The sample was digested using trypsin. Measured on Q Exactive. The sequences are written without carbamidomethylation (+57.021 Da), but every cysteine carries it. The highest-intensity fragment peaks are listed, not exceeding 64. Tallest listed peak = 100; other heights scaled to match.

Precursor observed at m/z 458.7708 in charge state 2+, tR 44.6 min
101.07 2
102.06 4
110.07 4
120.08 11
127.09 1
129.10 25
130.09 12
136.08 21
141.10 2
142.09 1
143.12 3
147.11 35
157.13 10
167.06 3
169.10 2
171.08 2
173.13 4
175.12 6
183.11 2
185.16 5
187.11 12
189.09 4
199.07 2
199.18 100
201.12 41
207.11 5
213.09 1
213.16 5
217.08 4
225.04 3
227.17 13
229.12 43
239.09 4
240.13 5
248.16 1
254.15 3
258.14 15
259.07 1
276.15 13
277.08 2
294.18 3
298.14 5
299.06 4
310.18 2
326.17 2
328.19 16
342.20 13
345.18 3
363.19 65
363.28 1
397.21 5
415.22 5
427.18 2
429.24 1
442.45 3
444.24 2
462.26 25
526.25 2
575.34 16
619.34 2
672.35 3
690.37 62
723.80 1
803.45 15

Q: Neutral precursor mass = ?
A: 915.527 Da, found by subtracting 1.00728 from the m/z and multiplying the difference by 2.

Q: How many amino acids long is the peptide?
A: Peptide length = 8 residues.

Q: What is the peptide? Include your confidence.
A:
* LIDIVSEK (0.99)

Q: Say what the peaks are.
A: 147.11 = y1+; 276.15 = y2+; 363.19 = y3+; 462.26 = y4+; 575.34 = y5+; 690.37 = y6+; 803.45 = y7+; 227.17 = b2+; 342.20 = b3+; 129.10 = y1-H2O+; 130.09 = y1-NH3+; 258.14 = y2-H2O+; 345.18 = y3-H2O+; 444.24 = y4-H2O+; 672.35 = y6-H2O+; 199.18 = a2+; 169.10 = internal VS-H2O; 185.16 = internal IV-CO; 187.11 = internal VS; 189.09 = internal SE-CO; 199.07 = internal SE-H2O; 201.12 = internal ID-CO; 213.16 = internal IV; 217.08 = internal SE; 229.12 = internal ID; 328.19 = internal DIV; 415.22 = internal DIVS; 429.24 = internal IVSE; 102.06 = imm(E)